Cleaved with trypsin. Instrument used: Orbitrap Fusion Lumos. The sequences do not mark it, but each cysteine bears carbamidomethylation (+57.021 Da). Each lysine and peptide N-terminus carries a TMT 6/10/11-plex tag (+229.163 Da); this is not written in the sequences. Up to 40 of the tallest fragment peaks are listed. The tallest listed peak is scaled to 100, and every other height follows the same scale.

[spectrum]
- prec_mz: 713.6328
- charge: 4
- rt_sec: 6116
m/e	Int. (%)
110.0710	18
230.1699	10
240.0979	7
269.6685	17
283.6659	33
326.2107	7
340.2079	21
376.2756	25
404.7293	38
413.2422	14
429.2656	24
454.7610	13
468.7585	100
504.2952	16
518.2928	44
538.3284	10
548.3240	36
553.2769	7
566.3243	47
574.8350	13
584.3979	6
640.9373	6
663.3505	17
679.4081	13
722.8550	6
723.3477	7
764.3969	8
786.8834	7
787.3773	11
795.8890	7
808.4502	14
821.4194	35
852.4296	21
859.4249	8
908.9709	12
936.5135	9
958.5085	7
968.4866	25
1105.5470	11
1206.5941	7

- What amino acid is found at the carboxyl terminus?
  Lysine, K.

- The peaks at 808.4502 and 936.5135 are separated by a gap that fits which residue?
  They sit 128.0633 apart, and that matches glutamine (Q) (residue mass 128.0586).

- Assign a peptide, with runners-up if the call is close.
  AQHLEQVLLQQQTHFGTN[+0.9840]GDK
Conf.: 99%

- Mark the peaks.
  376.2756 -> y1; 548.3240 -> y3; 663.3505 -> y4; 764.3969 -> y5; 821.4194 -> y6; 968.4866 -> y7; 1105.5470 -> y8; 553.2769 -> y8++; 1206.5941 -> y9; 795.8890 -> y12++; 852.4296 -> y13++; 908.9709 -> y14++; 958.5085 -> y15++; 429.2656 -> b2; 566.3243 -> b3; 283.6659 -> b3++; 679.4081 -> b4; 340.2079 -> b4++; 808.4502 -> b5; 404.7293 -> b5++; 936.5135 -> b6; 468.7585 -> b6++; 518.2928 -> b7++; 574.8350 -> b8++; 722.8550 -> y11-H2O++; 723.3477 -> y11-NH3++; 786.8834 -> y12-H2O++; 787.3773 -> y12-NH3++; 538.3284 -> a3; 110.0710 -> immonium H; 230.1699 -> whole tag

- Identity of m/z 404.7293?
  Ion b5++ is the peak at m/z 404.7293: the first 5 residues (AQHLE), charge 2+.